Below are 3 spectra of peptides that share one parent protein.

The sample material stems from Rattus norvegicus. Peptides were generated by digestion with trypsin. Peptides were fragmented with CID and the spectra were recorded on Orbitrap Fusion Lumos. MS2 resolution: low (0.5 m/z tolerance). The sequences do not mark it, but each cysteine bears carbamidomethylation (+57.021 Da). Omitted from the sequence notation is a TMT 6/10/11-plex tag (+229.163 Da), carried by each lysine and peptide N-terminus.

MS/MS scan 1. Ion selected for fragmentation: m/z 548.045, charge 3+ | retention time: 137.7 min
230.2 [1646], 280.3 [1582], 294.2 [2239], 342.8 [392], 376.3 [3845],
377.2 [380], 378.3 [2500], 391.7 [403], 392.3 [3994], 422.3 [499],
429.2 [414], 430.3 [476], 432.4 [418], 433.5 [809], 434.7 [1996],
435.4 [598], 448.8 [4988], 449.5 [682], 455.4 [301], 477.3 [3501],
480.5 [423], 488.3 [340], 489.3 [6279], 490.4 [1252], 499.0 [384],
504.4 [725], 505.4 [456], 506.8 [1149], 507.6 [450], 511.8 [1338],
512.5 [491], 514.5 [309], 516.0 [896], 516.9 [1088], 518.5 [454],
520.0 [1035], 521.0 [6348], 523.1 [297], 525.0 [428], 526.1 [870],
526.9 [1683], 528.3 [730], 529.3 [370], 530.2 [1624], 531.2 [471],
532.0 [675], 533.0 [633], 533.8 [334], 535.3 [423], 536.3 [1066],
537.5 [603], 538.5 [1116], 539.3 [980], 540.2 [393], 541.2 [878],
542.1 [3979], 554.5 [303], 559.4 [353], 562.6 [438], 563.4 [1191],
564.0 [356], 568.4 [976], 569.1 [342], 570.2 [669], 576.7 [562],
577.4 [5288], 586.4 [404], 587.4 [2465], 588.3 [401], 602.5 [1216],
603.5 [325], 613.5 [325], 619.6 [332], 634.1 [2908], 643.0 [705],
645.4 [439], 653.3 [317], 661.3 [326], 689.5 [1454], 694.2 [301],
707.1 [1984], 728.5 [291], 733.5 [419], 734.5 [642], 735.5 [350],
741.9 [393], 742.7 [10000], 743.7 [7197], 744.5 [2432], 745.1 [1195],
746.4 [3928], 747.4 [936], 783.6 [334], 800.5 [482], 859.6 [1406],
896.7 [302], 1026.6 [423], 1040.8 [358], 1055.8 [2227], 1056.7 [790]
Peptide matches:
1) KPVLGSIIK [0.99]
What each peak is: 294.2 b1^2+, 376.3 y1, 377.2 y1 isotope, 392.3 b3^2+, 430.3 y6^2+, 448.8 b4^2+, 477.3 b5^2+, 489.3 y2, 490.4 y2 isotope, 511.8 b6-H2O^2+, 521.0 b6^2+, 528.3 y8^2+, 542.1 precursor-H2O^3+, 559.4 a1, 568.4 b7-H2O^2+, 577.4 b7^2+, 587.4 b1, 588.3 b1 isotope, 602.5 y3, 603.5 y3 isotope, 634.1 b8^2+, 689.5 y4, 746.4 y5, 747.4 y5 isotope, 783.6 b3, 859.6 y6, 896.7 b4, 1040.8 b6, 1055.8 y8, 1056.7 y8 isotope

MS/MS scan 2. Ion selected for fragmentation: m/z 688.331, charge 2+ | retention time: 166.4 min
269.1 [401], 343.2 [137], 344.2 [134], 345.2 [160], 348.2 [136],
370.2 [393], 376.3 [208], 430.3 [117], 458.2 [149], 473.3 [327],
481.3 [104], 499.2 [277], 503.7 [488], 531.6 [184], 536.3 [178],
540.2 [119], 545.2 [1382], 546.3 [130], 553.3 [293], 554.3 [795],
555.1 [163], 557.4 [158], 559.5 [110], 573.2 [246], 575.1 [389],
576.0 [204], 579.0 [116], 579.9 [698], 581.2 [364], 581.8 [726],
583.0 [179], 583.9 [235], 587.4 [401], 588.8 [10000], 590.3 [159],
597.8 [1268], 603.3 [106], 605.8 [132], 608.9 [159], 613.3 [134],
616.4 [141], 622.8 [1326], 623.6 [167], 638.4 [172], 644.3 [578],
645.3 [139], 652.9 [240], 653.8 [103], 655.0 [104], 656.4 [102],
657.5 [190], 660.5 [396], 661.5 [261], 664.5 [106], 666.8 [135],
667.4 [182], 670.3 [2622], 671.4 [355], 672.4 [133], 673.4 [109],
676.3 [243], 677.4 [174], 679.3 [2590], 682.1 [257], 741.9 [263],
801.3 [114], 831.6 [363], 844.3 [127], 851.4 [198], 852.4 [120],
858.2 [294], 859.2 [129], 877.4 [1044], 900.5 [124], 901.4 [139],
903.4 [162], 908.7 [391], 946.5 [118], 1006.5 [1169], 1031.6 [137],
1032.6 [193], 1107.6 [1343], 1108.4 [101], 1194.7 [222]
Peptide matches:
1) LSDFGQETSY [0.99]
What each peak is: 269.1 y2, 370.2 y3, 499.2 y4, 545.2 b3, 546.3 b3 isotope, 679.3 precursor-H2O^2+, 877.4 b6, 1006.5 b7, 1107.6 b8, 1108.4 b8 isotope, 1194.7 b9

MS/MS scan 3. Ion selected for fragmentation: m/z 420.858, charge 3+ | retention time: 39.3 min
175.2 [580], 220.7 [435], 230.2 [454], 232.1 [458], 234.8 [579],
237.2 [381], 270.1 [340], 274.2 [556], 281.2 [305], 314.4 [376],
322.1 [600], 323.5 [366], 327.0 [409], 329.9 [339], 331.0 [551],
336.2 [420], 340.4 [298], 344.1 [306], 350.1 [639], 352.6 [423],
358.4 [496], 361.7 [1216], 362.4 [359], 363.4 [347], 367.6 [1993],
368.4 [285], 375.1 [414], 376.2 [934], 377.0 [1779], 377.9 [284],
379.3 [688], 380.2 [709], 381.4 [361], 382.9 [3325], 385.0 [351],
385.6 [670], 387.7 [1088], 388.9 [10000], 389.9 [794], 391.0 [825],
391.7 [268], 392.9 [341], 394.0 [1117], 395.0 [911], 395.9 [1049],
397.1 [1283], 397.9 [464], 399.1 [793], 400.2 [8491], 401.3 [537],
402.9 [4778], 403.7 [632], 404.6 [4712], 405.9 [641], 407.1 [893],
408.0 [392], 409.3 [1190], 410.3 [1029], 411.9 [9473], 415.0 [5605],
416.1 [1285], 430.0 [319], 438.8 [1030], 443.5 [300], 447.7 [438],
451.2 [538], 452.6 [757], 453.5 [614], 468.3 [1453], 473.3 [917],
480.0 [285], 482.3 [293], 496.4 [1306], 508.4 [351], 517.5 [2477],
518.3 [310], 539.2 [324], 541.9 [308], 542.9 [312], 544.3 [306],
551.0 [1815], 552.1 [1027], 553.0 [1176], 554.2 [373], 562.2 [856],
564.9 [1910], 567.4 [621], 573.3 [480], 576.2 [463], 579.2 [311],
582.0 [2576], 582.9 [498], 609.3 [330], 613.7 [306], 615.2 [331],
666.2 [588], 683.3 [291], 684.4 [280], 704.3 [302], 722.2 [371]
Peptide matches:
1) THACYEHN [0.98]
What each peak is: 361.7 y5^2+, 377.0 b7^3+, 397.1 y6^2+, 399.1 y3, 415.0 precursor-H2O^3+, 468.3 b2, 496.4 b6^2+, 539.2 b3, 562.2 y4, 564.9 b7^2+, 722.2 y5

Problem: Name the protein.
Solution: Phenylalanine-4-hydroxylase (Pah, P04176).

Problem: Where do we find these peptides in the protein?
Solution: LSDFGQETSY (15-24), KPVLGSIIK (88-96), THACYEHN (200-207).

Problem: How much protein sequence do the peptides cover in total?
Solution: Sequence coverage: 27/453 residues, 6%.